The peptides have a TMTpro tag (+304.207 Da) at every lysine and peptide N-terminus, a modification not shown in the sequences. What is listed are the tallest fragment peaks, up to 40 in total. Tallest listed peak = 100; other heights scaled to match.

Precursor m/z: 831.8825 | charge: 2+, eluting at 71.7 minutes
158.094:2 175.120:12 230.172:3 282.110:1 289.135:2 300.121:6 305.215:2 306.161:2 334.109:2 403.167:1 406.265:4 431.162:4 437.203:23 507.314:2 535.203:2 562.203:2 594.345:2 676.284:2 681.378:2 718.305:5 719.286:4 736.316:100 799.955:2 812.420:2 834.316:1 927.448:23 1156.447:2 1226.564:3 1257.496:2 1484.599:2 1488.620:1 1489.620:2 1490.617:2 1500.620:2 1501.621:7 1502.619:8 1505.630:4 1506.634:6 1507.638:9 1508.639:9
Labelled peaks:
mz,ion
736.316,y6
927.448,b6
437.203,y3
175.120,y1
300.121,int DPS
718.305,y6-H2O
406.265,b1
719.286,y6-NH3
431.162,int SMDP
1226.564,b9
681.378,b4
812.420,b5
289.135,y2-NH3
306.161,y2
1257.496,y11
594.345,b3
305.215,whole tag
1156.447,y10
158.094,y1-NH3
562.203,int PSDMM
334.109,int SMD
507.314,b2
834.316,y7-NH3
282.110,int DPS-H2O
Suggested sequence: TTSSMDPSDMMR
Match probability: 0.99
Monoisotopic mass: 1661.7384 Da | Mass error: +7.3 ppm | Explained intensity: 77% | Backbone bonds with an ion: 9 of 11 | Protein: MAP/microtubule affinity-regulating kinase 3 (Mark3, Q03141) | Location: 666-677 | Residues whose order the peaks leave open: P7-D9

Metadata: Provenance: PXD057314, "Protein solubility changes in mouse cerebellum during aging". The biological source of the sample is Mus musculus. Recorded for this sample: run type: fraction series; material: cerebellum; fraction: 54. Proteins were digested with trypsin. The instrument was Orbitrap Exploris 480, and the fragmentation method was HCD.